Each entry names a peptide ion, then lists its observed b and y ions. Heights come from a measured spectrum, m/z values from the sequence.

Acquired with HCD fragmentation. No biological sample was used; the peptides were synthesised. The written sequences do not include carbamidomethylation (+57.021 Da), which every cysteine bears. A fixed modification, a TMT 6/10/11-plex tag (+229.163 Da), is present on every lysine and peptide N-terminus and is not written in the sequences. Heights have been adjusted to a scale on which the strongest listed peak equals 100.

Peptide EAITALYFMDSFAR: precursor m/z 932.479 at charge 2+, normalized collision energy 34
175.119 24 y1
246.156 3 y2
359.213 46 b1
393.224 4 y3
430.250 56 b2
480.257 100 y4
543.334 47 b3
595.283 6 y5
644.382 23 b4
715.419 30 b5
726.324 5 y6
828.503 38 b6
873.392 10 y7
991.566 20 b7
1036.456 14 y8
1138.635 8 b8
1149.540 9 y9
1220.577 12 y10
1269.675 2 b9
1321.625 20 y11
1384.702 13 b10
1434.709 7 y12
1471.734 1 b11
1505.746 9 y13

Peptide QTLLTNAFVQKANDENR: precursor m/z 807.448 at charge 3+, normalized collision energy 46
120.081 45 imm(F)
175.119 54 y1
267.119 3 y4++
289.162 58 y2
358.229 94 b1
418.204 72 y3
459.276 98 b2
533.231 8 y4
572.361 100 b3
647.274 6 y5
685.445 49 b4
718.311 15 y6
786.492 21 b5
900.535 24 b6
971.572 16 b7
1118.641 4 b8

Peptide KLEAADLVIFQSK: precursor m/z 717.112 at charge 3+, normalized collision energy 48
294.218 4 b1++
350.760 3 b2++
376.276 11 y1
415.281 20 b3++
450.800 9 b4++
463.308 17 y2
486.318 7 b5++
543.832 100 b6++
587.428 7 b1
591.366 7 y3
600.374 7 b7++
700.512 2 b2
738.435 7 y4
829.555 3 b3
851.519 3 y5
900.592 2 b4
971.629 1 b5
1086.656 10 b6

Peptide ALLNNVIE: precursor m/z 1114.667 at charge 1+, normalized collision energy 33
301.207 42 b1
414.291 66 b2
527.375 58 b3
641.418 46 b4
755.461 100 b5
854.530 75 b6
967.614 27 b7

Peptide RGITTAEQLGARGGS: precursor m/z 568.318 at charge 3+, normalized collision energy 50
106.050 13 y1
163.071 4 y2
193.639 22 b1++
220.093 2 y3
222.150 23 b2++
278.692 3 b3++
329.216 12 b4++
376.194 12 y4
379.740 31 b5++
386.271 20 b1
415.258 20 b6++
443.293 17 b2
447.231 13 y5
479.780 33 b7++
504.252 100 y6
543.809 18 b8++
556.377 3 b3
617.337 48 y7
628.862 2 b10++
657.424 5 b4
745.395 17 y8
758.472 12 b5
829.509 9 b6
874.438 7 y9
945.475 5 y10
958.552 12 b7
1086.610 3 b8

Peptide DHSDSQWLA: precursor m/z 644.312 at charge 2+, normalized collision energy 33
203.139 15 y2
342.661 52 b4++
345.197 54 b1
386.177 43 b5++
450.206 100 b6++
482.256 21 b2
543.246 45 b7++
569.288 11 b3
599.788 20 b8++
684.315 40 b4
771.347 26 b5
899.406 87 b6
1085.485 6 b7

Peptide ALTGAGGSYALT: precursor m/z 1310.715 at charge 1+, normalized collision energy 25
301.207 9 b1
414.291 16 b2
515.339 25 b3
572.361 11 b4
643.398 34 b5
700.419 17 b6
757.441 17 b7
796.384 3 y9
844.473 29 b8
897.431 4 y10
1007.536 40 b9
1010.515 5 y11
1078.573 70 b10
1191.657 100 b11